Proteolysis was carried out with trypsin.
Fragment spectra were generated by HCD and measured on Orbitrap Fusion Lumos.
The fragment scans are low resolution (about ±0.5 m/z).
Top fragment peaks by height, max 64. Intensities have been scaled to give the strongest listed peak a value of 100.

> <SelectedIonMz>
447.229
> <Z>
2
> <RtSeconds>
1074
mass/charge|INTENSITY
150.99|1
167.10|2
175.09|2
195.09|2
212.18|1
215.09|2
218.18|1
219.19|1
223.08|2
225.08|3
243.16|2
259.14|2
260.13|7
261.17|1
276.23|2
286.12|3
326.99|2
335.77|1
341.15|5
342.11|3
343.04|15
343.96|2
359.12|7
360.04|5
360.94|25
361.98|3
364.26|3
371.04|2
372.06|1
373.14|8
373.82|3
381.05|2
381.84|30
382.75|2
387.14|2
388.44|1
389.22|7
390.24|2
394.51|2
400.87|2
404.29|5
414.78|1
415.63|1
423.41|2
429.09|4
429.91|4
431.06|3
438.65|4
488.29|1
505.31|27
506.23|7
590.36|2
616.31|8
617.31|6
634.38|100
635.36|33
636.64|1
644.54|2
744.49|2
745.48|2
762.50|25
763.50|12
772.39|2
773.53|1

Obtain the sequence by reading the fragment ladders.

The precursor at m/z 447.229, charge 2+, has a neutral mass of 892.443 Da.

y-ion series, C-terminus onward, starting at 19.018 (water plus a proton):
y1 175.09: +156.07 = R
y3 404.29: +229.20 = maybe D + N, or K/Q + T; order not shown
y4 505.31: +101.02 = T
y5 634.38: +129.07 = E
y6 762.50: +128.12 = K/Q
Between the last y ion and the whole peptide (MH+): 130.95 = M

b ladder, read from the N-terminal end, beginning with a proton (1.007):
b2 260.13: +259.12 = maybe C(+57.02) + V, or K/Q + M; order not shown
b3 389.22: +129.09 = E

Result: M(K/Q)ET[229.20]R, incomplete where a mass is shown.

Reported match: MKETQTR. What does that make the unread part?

229.20: QT, 229.106 by calculation
Peptide mass: 892.444 Da (calculated).

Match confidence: 99%
Explained peaks:
mz,ion
634.38,y5
635.36,y5 isotope
381.84,y6++
505.31,y4
762.50,y6
763.50,y6 isotope
616.31,y5-H2O
506.23,y4 isotope
389.22,b3
260.13,b2
404.29,y3
175.09,y1
590.36,a5
390.24,b3 isotope